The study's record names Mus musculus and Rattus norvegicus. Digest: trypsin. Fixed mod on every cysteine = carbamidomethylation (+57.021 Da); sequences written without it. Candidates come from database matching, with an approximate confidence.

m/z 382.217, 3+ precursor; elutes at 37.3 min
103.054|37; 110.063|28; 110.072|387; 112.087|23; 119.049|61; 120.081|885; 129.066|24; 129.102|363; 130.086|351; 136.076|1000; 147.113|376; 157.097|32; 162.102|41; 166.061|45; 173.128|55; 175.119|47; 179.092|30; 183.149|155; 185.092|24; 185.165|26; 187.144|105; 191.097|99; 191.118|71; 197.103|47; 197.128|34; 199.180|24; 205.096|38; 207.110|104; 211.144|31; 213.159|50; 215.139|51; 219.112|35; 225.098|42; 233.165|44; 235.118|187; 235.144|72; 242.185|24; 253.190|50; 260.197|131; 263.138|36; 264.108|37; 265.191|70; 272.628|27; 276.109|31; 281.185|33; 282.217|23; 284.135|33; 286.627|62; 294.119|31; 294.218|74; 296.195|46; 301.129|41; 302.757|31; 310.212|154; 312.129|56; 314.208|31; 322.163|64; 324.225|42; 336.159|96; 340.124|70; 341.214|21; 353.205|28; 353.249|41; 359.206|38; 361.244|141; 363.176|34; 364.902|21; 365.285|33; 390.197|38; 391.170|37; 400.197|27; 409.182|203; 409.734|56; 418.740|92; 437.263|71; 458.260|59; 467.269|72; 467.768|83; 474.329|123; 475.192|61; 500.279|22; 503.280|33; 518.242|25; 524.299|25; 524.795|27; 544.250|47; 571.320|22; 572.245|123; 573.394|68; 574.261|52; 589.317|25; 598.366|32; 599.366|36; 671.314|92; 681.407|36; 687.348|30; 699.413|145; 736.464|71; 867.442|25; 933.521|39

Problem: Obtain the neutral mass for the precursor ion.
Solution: A neutral mass of 1143.629 Da follows from (m/z − 1.00728) × 3.

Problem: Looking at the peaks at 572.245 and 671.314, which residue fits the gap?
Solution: The difference is 99.069, which corresponds to valine (V), residue mass 99.068.

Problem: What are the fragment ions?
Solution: 147.11 -> y1+ | 260.20 -> y2+ | 361.24 -> y3+ | 474.33 -> y4+ | 573.39 -> y5+ | 736.46 -> y6+ | 437.26 -> y7++ | 524.30 -> y9++ | 185.09 -> b2+ | 409.18 -> b4+ | 205.10 -> b4++ | 572.25 -> b5+ | 286.63 -> b5++ | 671.31 -> b6+ | 336.16 -> b6++ | 129.10 -> y1-H2O+ | 130.09 -> y1-NH3+ | 242.19 -> y2-H2O+ | 391.17 -> b4-H2O+ | 867.44 -> b8-H2O+ | 157.10 -> a2+ | 544.25 -> a5+ | 185.17 -> VI-CO internal | 187.14 -> IT-CO internal | 197.10 -> SH-CO internal | 197.13 -> IT-H2O internal | 213.16 -> VI internal | 215.14 -> IT internal | 225.10 -> SH internal | 235.14 -> YV-CO internal | 263.14 -> YV internal | 294.12 -> SSH-H2O internal | 296.20 -> VIT-H2O internal | 301.13 -> HY internal | 312.13 -> SSH internal | 314.21 -> VIT internal | 400.20 -> HYV internal | 475.19 -> SSHY internal | 110.07 -> imm H | 136.08 -> imm Y

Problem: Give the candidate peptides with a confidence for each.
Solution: PSSHYVITLK, probability 99%